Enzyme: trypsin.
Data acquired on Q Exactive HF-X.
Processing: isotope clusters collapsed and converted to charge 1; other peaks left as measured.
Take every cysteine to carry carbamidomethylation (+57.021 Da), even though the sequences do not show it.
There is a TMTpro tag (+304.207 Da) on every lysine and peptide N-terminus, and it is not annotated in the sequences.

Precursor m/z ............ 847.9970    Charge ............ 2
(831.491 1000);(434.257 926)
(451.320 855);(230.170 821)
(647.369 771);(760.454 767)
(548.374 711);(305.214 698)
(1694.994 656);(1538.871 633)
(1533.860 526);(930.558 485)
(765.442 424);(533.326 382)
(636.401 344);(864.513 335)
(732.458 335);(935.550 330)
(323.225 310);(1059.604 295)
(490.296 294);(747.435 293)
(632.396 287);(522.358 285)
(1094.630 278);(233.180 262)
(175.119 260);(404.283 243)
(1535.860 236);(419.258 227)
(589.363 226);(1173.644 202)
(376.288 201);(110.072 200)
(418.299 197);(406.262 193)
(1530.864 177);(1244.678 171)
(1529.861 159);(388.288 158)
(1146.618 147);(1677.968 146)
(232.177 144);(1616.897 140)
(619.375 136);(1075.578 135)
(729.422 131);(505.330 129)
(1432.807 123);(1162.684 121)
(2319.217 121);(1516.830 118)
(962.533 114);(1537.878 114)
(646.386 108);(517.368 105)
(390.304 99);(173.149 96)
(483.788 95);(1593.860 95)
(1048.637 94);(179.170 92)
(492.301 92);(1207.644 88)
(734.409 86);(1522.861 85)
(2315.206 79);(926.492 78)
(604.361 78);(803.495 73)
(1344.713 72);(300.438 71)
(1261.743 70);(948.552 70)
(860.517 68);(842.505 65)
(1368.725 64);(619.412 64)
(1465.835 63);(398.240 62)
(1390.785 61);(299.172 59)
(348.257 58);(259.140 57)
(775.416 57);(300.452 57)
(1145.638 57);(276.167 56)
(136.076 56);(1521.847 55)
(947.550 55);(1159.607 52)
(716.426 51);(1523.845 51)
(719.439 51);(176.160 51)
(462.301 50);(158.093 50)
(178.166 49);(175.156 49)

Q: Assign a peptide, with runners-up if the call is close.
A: EVNLAVQ(+0.98)NAK [99%]

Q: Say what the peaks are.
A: 299.172 = int(NLA); 305.214 = whole tag; 398.240 = int(VNLA); 406.262 = a1; 434.257 = b1; 451.320 = y1; 505.330 = a2; 522.358 = y2; 533.326 = b2; 619.375 = a3; 636.401 = y3; 647.369 = b3; 732.458 = a4; 747.435 = y4-H2O; 760.454 = b4; 765.442 = y4; 803.495 = a5; 831.491 = b5; 864.513 = y5; 930.558 = b6; 935.550 = y6; 1048.637 = y7; 1059.604 = b7; 1162.684 = y8; 1173.644 = b8; 1244.678 = b9; 1261.743 = y9; 1694.994 = precursor